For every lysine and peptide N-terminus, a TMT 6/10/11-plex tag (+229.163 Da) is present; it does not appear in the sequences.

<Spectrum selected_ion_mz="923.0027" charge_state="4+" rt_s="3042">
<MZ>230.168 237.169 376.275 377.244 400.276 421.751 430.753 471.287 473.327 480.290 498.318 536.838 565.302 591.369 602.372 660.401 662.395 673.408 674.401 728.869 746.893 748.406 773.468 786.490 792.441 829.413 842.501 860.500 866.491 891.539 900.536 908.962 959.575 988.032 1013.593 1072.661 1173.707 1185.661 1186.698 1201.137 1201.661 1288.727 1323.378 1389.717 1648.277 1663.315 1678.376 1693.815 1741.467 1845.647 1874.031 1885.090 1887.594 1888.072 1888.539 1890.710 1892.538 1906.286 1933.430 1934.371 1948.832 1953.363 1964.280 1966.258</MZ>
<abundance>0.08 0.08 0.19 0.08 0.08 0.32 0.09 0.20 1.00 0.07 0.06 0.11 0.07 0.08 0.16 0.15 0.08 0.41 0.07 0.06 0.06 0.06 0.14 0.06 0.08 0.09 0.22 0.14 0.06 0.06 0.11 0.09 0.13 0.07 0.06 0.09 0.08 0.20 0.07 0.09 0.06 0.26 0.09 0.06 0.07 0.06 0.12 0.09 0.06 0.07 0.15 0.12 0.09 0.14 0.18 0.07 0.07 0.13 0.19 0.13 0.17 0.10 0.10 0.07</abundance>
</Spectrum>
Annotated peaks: whole tag 230.168, y_2++ 237.169, y_1+ 376.275, b_2+ 400.276, y_2+ 473.327, y_3+ 602.372, y_4+ 673.408, b_5+ 773.468, y_5+ 786.490, b_6-H2O+ 842.501, b_6+ 860.500, y_6+ 900.536, b_7+ 959.575, b_8+ 1072.661, b_9+ 1173.707, y_9+ 1185.661, y_22++ 1201.137, b_10+ 1288.727
Leading candidate: GLPYISVLTDPTMGGVSASLAMLGDLNIAEPK
Confidence in the match: 0.90
Other candidates: none
PTMs: only the fixed ones
Formula: C159[13C]8H276N36[15N]2O50S2
Precursor mass error: -1.5 ppm
Cleavages seen: 14 of 31
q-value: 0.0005

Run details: The protease here was trypsin. Which fragmentation method? HCD.